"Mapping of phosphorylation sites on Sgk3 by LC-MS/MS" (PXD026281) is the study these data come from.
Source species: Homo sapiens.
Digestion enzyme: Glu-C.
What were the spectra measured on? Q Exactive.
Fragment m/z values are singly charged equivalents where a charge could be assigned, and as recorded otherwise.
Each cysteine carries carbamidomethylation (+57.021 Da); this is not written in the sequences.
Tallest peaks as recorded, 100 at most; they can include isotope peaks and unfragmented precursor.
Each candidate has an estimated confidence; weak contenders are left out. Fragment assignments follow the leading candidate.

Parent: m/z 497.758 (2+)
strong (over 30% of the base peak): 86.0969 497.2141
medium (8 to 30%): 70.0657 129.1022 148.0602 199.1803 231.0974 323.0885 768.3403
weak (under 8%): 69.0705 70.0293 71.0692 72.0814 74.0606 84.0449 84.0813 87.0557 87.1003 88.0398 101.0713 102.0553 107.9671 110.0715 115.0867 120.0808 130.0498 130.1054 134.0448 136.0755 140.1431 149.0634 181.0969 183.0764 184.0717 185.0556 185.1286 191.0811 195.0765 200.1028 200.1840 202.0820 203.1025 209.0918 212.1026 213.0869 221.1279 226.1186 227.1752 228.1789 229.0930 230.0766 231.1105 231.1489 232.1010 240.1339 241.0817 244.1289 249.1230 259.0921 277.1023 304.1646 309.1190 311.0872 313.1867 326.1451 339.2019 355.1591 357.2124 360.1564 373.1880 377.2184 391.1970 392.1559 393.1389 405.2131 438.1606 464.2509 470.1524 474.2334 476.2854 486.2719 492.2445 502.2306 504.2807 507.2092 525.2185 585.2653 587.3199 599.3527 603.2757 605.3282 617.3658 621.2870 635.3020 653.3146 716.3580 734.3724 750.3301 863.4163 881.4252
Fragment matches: 86.10 immonium L/I | 199.18 a2 | 148.06 y1 | 231.10 internal TE | 768.34 y6 | 84.08 immonium K-NH3 | 227.18 b2 | 102.06 immonium E | 84.04 immonium E-H2O | 881.43 y7 | 259.09 y2-H2O | 120.08 immonium F | 130.05 y1-H2O | 244.13 internal DK | 391.20 internal DKF | 87.10 immonium L/I isotope | 504.28 internal LDKF | 492.24 internal DKFT | 200.18 a2 isotope | 653.31 y5 | 525.22 y4 | 750.33 y6-H2O | 232.10 internal TE isotope | 357.21 internal LDK | 213.09 internal TE-H2O | 277.10 y2 | 74.06 immonium T | 249.12 internal FT | 203.10 internal TE-CO | 863.42 y7-H2O | 88.04 immonium D | 599.35 b5-H2O | 507.21 y4-H2O | 228.18 b2 isotope | 617.37 b5 | 635.30 y5-H2O | 231.11 internal FT-H2O | 221.13 internal FT-CO | 149.06 y1 isotope | 377.22 internal KFT
Interpretation: ILDKFTEE (confidence 99%)
Formula: C45H71N9O16 | Explained intensity: 61% | Protein: 4-trimethylaminobutyraldehyde dehydrogenase (ALDH9A1, P49189) | Position in protein: 300-307 | Species: Homo sapiens | Stretches of unproven order: none